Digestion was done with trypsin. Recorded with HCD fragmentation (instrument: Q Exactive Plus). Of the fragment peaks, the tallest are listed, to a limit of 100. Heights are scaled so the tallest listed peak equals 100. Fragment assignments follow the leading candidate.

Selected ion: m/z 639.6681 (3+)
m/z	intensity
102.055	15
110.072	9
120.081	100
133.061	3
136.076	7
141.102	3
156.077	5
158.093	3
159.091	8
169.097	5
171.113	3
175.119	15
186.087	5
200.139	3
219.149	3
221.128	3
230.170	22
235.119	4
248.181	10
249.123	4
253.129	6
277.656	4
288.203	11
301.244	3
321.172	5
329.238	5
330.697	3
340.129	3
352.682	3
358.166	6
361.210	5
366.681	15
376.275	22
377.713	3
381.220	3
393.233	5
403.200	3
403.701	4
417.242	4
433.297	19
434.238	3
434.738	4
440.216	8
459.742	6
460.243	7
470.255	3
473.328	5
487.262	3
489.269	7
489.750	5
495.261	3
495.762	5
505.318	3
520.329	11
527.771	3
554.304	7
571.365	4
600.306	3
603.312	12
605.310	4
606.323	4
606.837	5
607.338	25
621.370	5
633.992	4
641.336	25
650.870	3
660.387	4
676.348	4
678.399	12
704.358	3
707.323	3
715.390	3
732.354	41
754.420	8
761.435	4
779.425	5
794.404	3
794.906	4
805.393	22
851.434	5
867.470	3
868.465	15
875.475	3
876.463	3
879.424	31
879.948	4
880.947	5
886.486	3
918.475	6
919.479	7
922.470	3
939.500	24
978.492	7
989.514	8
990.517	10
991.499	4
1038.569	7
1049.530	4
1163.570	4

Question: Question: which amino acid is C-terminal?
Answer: Arginine, symbol R.

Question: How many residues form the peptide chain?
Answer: A total of 14 residues.

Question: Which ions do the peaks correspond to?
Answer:
- 175.119: y1
- 288.203: y2
- 417.242: y3
- 554.304: y4
- 277.656: y4++
- 641.336: y5
- 321.172: y5++
- 754.420: y6
- 377.713: y6++
- 868.465: y7
- 434.738: y7++
- 939.500: y8
- 470.255: y8++
- 1038.569: y9
- 361.210: b1
- 489.269: b2
- 603.312: b3
- 732.354: b4
- 879.424: b5
- 978.492: b6
- 1049.530: b7
- 1163.570: b8
- 158.093: y1-NH3
- 851.434: y7-NH3
- 922.470: y8-NH3
- 704.358: a4
- 633.992: prec-NH3+++
- 171.113: int VA
- 186.087: int AN
- 102.055: E immonium
- 110.072: H immonium
- 120.081: F immonium
- 230.170: tag ion

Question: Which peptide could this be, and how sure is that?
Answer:
- [TMT6plex]-MQNEFVANISHELR - secure, 99%
Probably mixed in: [TMT6plex]-YPDAELAFTGTSGK[TMT6plex] (3+, m/z 639.01): y1 376.275, y2 433.297, y3 520.329, b3 605.310, b4 676.348, y5 678.399, b5 805.393, b6 918.475, b7 989.514